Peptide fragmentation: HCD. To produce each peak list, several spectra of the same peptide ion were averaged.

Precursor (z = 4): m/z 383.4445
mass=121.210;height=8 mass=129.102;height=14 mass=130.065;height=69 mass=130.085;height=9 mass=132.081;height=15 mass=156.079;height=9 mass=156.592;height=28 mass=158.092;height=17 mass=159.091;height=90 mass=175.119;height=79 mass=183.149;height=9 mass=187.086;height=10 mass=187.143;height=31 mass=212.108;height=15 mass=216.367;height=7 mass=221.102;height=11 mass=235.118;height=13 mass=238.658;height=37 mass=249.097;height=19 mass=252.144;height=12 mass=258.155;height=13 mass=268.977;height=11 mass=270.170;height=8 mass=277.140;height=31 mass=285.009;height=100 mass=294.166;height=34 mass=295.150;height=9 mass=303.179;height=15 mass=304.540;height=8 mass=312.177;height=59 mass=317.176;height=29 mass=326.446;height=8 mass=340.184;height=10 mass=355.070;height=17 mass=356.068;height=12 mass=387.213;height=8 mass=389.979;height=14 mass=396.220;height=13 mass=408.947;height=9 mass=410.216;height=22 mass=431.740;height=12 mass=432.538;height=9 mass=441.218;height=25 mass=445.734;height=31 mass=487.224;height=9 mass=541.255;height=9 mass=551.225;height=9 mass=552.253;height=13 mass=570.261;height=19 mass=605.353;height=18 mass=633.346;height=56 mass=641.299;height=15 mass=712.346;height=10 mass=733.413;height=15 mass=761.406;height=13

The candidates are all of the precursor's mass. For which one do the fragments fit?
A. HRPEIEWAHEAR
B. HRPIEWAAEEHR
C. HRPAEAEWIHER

Answer: B, HRPIEWAAEEHR.

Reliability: 99%
Fragment matches:
- 175.119: y(1) +R
- 312.177: y(2) +H
- 156.592: y(2)^2
- 441.218: y(3) +E
- 570.261: y(4) +E
- 641.299: y(5) +A
- 294.166: b(2) +HR
- 633.346: b(5) +PIE
- 317.176: b(5)^2
- 410.216: b(6)^2 +W
- 445.734: b(7)^2 +A
- 158.092: y(1)-NH3
- 295.150: y(2)-NH3
- 212.108: y(3)-H2O^2
- 552.253: y(4)-H2O
- 277.140: b(2)-NH3
- 605.353: a(5)
- 340.184: int PIE
- 159.091: imm. W